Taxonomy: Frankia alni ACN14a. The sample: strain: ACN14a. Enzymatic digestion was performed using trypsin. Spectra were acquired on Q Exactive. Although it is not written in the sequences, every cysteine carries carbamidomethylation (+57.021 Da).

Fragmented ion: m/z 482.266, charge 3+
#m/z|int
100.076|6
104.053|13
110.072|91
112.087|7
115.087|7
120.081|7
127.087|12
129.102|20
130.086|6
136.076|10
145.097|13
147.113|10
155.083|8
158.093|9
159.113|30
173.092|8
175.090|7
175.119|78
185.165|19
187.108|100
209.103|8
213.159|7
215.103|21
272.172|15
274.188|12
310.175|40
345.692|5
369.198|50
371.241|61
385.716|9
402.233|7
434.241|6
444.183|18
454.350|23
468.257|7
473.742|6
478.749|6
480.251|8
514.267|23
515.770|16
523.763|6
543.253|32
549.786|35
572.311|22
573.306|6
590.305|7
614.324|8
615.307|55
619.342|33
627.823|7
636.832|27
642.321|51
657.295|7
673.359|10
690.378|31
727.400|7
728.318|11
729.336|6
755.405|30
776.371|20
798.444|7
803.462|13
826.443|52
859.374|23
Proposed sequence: GRDDVVLAHLGHR (almost certain, 99%)
Modified residues: none
Elemental formula: C61H101N23O18
Bonds covered: 7 of 12
Protein: Helicase (FRAAL0248, Q0RU19)
Protein positions: 911-923
Stretches of unproven order: G1-D4, H9-L10, G11-H12
Assignments: 110.072 imm H, 112.087 imm R-NH3, 158.093 y1-NH3, 175.119 y1, 185.165 int(VL-CO), 187.108 int(DV-CO), 209.103 int(AH), 213.159 int(VL), 215.103 int(DV), 310.175 y5^2, 345.692 y6^2, 369.198 y3, 402.233 y7^2, 444.183 b4, 473.742 b9-NH3^2, 543.253 b5, 614.324 a6, 619.342 y5, 642.321 b6, 673.359 y6-NH3, 690.378 y6, 755.405 b7, 798.444 a8, 803.462 y7, 826.443 b8